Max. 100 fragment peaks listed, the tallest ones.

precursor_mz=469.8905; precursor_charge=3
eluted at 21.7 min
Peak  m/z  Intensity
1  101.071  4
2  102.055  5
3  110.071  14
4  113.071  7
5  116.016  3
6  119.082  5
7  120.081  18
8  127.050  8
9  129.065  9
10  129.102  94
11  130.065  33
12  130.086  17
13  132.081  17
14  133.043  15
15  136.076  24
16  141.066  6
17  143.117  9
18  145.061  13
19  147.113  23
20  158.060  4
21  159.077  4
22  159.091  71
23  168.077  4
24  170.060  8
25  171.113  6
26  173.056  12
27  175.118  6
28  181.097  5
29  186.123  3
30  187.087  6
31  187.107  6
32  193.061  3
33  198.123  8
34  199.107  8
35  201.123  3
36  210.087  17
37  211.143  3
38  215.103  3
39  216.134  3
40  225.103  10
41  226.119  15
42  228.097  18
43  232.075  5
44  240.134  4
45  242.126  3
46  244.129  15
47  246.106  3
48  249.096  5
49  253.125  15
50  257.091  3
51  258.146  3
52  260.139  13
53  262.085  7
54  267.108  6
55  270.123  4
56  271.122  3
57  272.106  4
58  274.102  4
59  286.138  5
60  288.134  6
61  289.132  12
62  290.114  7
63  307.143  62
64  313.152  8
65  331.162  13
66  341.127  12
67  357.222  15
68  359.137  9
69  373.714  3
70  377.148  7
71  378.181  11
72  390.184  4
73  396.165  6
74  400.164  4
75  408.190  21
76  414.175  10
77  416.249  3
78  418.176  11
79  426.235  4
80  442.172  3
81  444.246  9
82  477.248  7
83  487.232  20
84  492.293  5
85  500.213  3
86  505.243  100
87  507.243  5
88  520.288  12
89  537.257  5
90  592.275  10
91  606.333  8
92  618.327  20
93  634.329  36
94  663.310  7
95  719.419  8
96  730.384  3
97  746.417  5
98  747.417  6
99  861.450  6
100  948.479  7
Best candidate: DGTWSN(deam)KIPTC(cam)K
Reliability: 0.99
Molecular formula: C60H94N16O21S
Calculated monoisotopic mass: 1406.6500 Da
Precursor mass error: -0.2 ppm
Explained intensity: 50%
Bonds covered: 10 of 11
Protein: Mannan-binding lectin serine protease 1 (MASP1, P48740)
Residues: 352-363
Precursor neutral mass: 1406.650 Da
Order taken from the database: D1-G2
Labelled peaks: [(505.243, "y4"), (129.102, "y1-H2O"), (159.091, "immonium W"), (307.143, "y2"), (147.113, "y1"), (408.190, "y3"), (618.327, "y5"), (487.232, "y4-H2O"), (130.086, "y1-NH3"), (253.125, "y4++"), (133.043, "immonium C(cam)"), (331.162, "int(SN(deam)K)"), (145.061, "a2"), (341.127, "int(PTC(cam)-H2O)"), (173.056, "b2"), (289.132, "y2-H2O"), (359.137, "int(PTC(cam))"), (444.246, "int(SN(deam)KI)"), (313.152, "int(SN(deam)K-H2O)"), (290.114, "y2-NH3"), (948.479, "y8"), (861.450, "y7"), (746.417, "y6"), (274.102, "b3"), (390.184, "y3-H2O"), (373.714, "y6++"), (442.172, "b4-H2O"), (246.106, "a3")]

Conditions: The sample derives from Homo sapiens. Sample conditions: material: cell culture supernatant; extract: secreted protein fraction; treatment: interleukin 1-beta; method: data-dependent LC-MS/MS, Q Exactive, label-free. Proteins were subjected to digestion with trypsin. Which fragmentation method? HCD.